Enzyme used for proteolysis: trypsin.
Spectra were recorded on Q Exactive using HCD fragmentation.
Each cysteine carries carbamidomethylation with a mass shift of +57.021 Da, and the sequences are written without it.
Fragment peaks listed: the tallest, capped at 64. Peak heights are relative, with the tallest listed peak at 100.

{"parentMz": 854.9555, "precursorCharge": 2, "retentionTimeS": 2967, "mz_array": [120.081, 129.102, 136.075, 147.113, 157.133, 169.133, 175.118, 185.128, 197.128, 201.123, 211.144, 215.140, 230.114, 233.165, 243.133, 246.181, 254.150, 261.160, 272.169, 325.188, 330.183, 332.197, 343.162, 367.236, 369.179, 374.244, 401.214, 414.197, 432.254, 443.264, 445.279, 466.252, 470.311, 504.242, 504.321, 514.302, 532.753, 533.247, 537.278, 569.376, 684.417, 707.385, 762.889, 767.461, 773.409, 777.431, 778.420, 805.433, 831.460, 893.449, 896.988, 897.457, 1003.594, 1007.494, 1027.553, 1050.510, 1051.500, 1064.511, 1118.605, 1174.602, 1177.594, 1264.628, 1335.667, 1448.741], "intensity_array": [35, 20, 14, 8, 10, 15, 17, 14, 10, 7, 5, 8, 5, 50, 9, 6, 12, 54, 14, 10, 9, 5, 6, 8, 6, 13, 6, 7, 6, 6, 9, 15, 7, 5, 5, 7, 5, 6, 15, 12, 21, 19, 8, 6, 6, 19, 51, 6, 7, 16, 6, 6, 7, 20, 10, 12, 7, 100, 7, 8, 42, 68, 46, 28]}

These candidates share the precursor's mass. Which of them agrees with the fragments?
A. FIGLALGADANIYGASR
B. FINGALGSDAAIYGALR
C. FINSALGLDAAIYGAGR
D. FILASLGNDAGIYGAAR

D
The counts of b and y ions that match are 3 for A, 3 for B, 6 for C and 16 for D.

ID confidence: confident
Fragment ions: 120.08 imm(F) | 136.08 imm(Y) | 157.13 int(LA-CO) | 175.12 y_1 | 185.13 int(LA) | 201.12 int(SL) | 233.17 a_2 | 261.16 b_2 | 374.24 b_3 | 445.28 b_4 | 504.24 y_10++ | 514.30 b_5-H2O | 532.75 y_11++ | 537.28 y_5 | 684.42 b_7-H2O | 707.39 y_7 | 778.42 y_8 | 893.45 y_9 | 1007.49 y_10 | 1064.51 y_11 | 1177.59 y_12 | 1264.63 y_13 | 1335.67 y_14 | 1448.74 y_15